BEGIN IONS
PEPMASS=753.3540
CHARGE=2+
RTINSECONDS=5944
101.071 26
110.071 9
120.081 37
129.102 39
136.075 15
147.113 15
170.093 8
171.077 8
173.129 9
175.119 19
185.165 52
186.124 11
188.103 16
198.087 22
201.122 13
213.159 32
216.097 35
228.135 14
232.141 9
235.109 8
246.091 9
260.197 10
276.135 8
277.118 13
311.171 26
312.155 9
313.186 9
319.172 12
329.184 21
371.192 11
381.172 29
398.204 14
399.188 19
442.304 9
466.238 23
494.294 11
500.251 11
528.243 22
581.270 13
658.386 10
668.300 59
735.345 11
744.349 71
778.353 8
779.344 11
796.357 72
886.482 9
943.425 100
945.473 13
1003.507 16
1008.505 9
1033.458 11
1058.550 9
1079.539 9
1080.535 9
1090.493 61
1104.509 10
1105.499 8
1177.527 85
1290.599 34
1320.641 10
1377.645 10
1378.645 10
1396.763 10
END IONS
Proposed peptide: QSLSFFQSDFSGR - secure, 99%
Mods: none
Chemical formula: C67H96N18O22
Calculated mass: 1504.6947 Da
Precursor mass error: -0.8 ppm
Intensity explained: 63%
Cleavages seen: 12 of 12
Measured neutral mass: 1504.693 Da
Stretches of unproven order: none
Ions assigned: 943.425 y8, 1177.527 y10, 796.357 y7, 744.349 precursor-H2O²⁺, 1090.493 y9, 668.300 y6, 120.081 imm. F, 216.097 b2, 1290.599 y11, 311.171 b3-H2O, 101.071 a1, 466.238 y4, 198.087 b2-H2O, 329.184 b3, 399.188 b4-NH3, 175.119 y1, 188.103 a2, 398.204 b4-H2O, 581.270 y5, 201.122 int SL, 319.172 y3, 1378.645 y12 13C, 1377.645 y12, 173.129 int SL-CO, 232.141 y2, 312.155 b3-NH3, 276.135 int FQ, 235.109 int SF, 778.353 y7-H2O

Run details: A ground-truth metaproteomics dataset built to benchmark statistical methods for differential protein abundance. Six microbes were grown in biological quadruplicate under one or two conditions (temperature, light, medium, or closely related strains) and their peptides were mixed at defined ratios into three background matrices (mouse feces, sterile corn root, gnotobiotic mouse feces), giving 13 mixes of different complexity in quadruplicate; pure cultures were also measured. Proteins were proteolysed with trypsin. Tandem mass spectra were obtained on Orbitrap Exploris 480 by means of HCD fragmentation.